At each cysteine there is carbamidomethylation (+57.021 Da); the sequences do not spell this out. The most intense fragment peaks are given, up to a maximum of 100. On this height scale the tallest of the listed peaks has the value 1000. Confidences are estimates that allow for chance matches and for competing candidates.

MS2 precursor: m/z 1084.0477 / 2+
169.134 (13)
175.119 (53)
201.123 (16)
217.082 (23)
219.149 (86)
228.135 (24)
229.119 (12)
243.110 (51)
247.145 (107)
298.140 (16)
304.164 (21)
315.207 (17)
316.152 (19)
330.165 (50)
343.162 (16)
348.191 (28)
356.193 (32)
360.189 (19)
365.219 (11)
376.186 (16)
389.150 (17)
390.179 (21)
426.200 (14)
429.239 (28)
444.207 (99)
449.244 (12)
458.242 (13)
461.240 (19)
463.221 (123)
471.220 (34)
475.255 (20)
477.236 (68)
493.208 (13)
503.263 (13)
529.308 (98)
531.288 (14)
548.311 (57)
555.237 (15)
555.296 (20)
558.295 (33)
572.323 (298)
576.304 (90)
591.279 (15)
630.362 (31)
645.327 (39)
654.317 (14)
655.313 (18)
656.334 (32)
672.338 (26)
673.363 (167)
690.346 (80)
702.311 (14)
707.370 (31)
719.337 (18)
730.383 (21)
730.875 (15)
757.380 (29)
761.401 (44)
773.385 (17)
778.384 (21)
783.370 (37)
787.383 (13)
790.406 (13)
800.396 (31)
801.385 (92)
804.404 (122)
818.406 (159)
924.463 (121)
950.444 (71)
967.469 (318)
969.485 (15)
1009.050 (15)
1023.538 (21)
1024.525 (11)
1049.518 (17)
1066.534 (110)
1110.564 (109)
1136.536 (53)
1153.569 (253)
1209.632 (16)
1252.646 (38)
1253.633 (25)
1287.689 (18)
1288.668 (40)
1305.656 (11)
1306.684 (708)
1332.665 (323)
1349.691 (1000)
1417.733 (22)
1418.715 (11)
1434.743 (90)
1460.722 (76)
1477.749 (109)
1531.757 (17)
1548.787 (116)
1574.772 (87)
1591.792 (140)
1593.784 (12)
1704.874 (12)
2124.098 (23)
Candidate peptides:
#1 FVTDLNQPVSVYMTPK[Carbamyl]ER, probability 90%
PTMs: carbamylation on K16; Chemical formula: C96H151N25O30S; Monoisotopic mass: 2166.0779 Da; Precursor mass error: +1.3 ppm; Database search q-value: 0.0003; Protein: Inosine-5'-monophosphate dehydrogenase (guaB, A0A330EP11); Position in protein: 141-158; Species: Enterobacter cloacae; Neutral mass: 2166.081 Da; Stretches of unproven order: F1-V2, T14-K16
Peak assignments: 175.119 = y1 | 304.164 = y2 | 673.363 = y5 | 804.404 = y6 | 967.469 = y7 | 1066.534 = y8 | 1153.569 = y9 | 1252.646 = y10 | 1349.691 = y11 | 1477.749 = y12 | 1591.792 = y13 | 1704.874 = y14 | 247.145 = b2 | 348.191 = b3 | 463.221 = b4 | 576.304 = b5 | 690.346 = b6 | 818.406 = b7 | 656.334 = y5-NH3 | 787.383 = y6-NH3 | 950.444 = y7-NH3 | 1049.518 = y8-NH3 | 1136.536 = y9-NH3 | 1332.665 = y11-NH3 | 1460.722 = y12-NH3 | 1574.772 = y13-NH3 | 558.295 = b5-H2O | 672.338 = b6-H2O | 800.396 = b7-H2O | 801.385 = b7-NH3 | 219.149 = a2 | 548.311 = a5 | 790.406 = a7 | 201.123 = int VT | 217.082 = int TD | 228.135 = int LN | 229.119 = int DL | 243.110 = int NQ | 298.140 = int VTD-H2O | 316.152 = int VTD | 330.165 = int TDL | 343.162 = int DLN | 356.193 = int LNQ | 444.207 = int TDLN | 471.220 = int DLNQ

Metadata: This one is from Enterobacter cloacae. Sample conditions: strain: ATCC 23355; material: cell lysate; extract: streptavidin enrichment of click-labelled proteins. The proteins were cleaved with trypsin. Acquisition was done on Q Exactive Plus. Where isotope peaks gave a fragment's charge, it was converted to its singly charged m/z.